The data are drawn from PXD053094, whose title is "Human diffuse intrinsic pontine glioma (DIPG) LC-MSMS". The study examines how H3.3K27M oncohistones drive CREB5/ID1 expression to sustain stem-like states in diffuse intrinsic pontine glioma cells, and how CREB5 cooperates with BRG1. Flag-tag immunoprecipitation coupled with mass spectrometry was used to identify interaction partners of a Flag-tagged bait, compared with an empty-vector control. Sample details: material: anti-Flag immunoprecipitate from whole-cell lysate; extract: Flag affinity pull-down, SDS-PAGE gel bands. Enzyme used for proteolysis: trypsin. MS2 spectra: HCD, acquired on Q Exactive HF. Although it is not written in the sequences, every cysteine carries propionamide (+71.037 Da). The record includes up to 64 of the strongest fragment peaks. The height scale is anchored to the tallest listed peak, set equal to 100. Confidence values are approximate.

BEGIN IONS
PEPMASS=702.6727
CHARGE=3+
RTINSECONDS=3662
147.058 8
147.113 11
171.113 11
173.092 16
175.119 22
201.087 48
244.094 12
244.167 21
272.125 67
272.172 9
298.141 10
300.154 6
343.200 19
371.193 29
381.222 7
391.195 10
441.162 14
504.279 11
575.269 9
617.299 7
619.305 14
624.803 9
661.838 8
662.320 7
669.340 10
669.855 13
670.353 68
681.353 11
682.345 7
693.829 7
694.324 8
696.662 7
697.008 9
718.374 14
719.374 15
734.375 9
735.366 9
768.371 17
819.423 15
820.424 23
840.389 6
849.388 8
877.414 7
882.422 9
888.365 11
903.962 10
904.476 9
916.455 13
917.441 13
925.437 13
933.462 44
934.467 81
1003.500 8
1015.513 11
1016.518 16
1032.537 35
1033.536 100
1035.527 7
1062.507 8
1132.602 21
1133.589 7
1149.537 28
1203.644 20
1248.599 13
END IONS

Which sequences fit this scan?
QDVDLCLVSSCEYKHPK (99%)

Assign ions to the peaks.
ion	m/z
y9	1149.537
y2	244.167
y12^2	768.371
b4-NH3	441.162
y10	1248.599
b2	244.094
y11^2	681.353
y1	147.113
y14^2	882.422
p-NH3^3	697.008
y9^2	575.269
y10^2	624.803
y8	1062.507
p-H2O^3	696.662
y3	381.222
b7-H2O	840.389

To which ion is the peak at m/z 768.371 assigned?
Ion: y12^2. m/z: 768.371. Corresponds to the last 12 residues (CLVSSCEYKHPK), charge 2+.

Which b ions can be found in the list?
b2.

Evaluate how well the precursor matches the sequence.
The error is +1.9 ppm relative to the theoretical m/z of 702.6713.

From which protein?
Microtubule-associated protein 1B (MAP1B, P46821), residues 2078 to 2094.